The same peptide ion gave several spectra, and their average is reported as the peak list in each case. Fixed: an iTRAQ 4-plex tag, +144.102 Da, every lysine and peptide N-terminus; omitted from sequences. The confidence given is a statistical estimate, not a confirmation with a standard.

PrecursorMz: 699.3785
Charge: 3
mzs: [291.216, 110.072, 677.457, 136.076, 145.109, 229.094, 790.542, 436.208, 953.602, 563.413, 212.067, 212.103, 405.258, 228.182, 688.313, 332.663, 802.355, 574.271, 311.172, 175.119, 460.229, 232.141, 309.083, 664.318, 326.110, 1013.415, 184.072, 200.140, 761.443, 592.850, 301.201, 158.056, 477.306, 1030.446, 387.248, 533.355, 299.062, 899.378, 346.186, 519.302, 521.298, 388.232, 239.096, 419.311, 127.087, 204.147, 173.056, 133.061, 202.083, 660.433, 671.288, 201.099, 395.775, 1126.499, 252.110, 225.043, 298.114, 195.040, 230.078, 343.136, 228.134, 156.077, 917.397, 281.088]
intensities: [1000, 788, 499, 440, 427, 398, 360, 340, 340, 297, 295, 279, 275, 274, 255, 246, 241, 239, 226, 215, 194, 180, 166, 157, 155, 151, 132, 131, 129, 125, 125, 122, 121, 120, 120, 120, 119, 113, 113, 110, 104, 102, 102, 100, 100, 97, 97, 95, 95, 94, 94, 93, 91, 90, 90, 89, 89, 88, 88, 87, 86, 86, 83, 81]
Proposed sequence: SNNNNNNNLYINKK (0.99)
Chemical formula: C80[13C]9H146N27[15N]3O28
Matched intensity: 52%
Backbone bonds with an ion: 12 of 13
Peak labels:
- 136.076: immonium Y
- 145.109: cleaved tag
- 200.140: NL-CO internal
- 201.099: NN-CO internal
- 204.147: a(1)
- 228.134: NL internal
- 229.094: NN internal
- 232.141: b(1)
- 291.216: y(1)
- 343.136: NNN internal
- 346.186: b(2)
- 387.248: NK internal
- 395.775: y(4)++
- 460.229: b(3)
- 477.306: y(5)++
- 563.413: y(2)
- 574.271: b(4)
- 660.433: y(3)-NH3
- 671.288: b(5)-NH3
- 677.457: y(3)
- 688.313: b(5)
- 790.542: y(4)
- 802.355: b(6)
- 899.378: b(7)-NH3
- 953.602: y(5)
- 1013.415: b(8)-NH3
- 1030.446: b(8)
- 1126.499: b(9)-NH3

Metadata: This one is from Plasmodium falciparum. The method of fragmentation was HCD.